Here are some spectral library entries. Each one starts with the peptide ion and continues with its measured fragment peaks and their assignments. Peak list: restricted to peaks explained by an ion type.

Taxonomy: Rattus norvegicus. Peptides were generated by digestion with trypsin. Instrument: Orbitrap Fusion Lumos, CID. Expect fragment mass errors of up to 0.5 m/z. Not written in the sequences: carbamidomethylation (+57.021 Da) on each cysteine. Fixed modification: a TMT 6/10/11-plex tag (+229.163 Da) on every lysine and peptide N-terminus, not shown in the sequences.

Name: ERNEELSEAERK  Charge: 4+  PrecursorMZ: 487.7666
266.7 10 y(2)++
359.1 3 b(1)
366.7 30 y(4)++
376.3 8 y(1)
380.0 11 b(4)++
444.3 8 b(5)++
474.9 15 y(6)++
500.9 3 b(6)++
531.2 100 y(7)++
544.5 6 b(7)++
596.0 16 y(8)++
608.8 25 b(8)++
644.4 12 b(9)++ or y(3)-NH3
660.4 4 y(9)++
709.0 12 b(10)++
717.5 5 y(10)++
Confidence: 0.99

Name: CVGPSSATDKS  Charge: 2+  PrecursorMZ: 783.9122
362.2 12 a(1)
390.2 32 b(1)
461.3 10 a(2)
463.3 75 y(2)
489.3 20 b(2)
546.2 21 b(3)
679.3 7 y(4)
730.3 9 b(5)
731.4 38 b(10)++
750.4 7 y(5)
774.9 29 prec-H2O++
817.4 4 b(6)
837.4 8 y(6)
888.4 6 b(7)
989.5 7 b(8)
1021.5 30 y(8)
1078.6 64 y(9)
1104.5 100 b(9)
1105.6 6 b(9) iso1
1177.7 27 y(10)
1178.7 3 y(10) iso1
Confidence: 0.99

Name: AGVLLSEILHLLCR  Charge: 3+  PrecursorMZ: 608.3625
349.8 38 y(5)++
441.3 22 b(7)-H2O++
448.2 42 y(3)
507.0 20 b(8)++
561.3 63 y(4)
562.3 16 y(4) iso1
570.5 67 b(4) or y(9)++
631.9 44 b(10)++
683.4 28 b(5)
688.3 33 b(11)++
698.4 100 y(5)
699.3 22 y(5) iso1
744.9 15 b(12)++
811.4 50 y(6)
812.4 14 y(6) iso1
899.5 60 b(7)
1012.6 29 b(8)
1125.7 30 b(9)
Confidence: 0.99

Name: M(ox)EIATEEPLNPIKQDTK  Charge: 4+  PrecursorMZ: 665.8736
376.3 12 y(1)
477.2 11 y(2)
538.2 100 y(10)+++
539.4 14 y(5)++
573.9 13 b(8)++
581.2 11 y(11)+++
644.6 79 y(7)++
690.3 18 b(4)
701.3 30 y(8)++
791.4 11 b(5)
806.7 84 y(10)++
871.2 12 y(11)++
920.5 9 b(6)
1049.5 43 b(7)
1050.5 15 b(7) iso1
1172.6 8 y(6)-H2O
Confidence: 0.99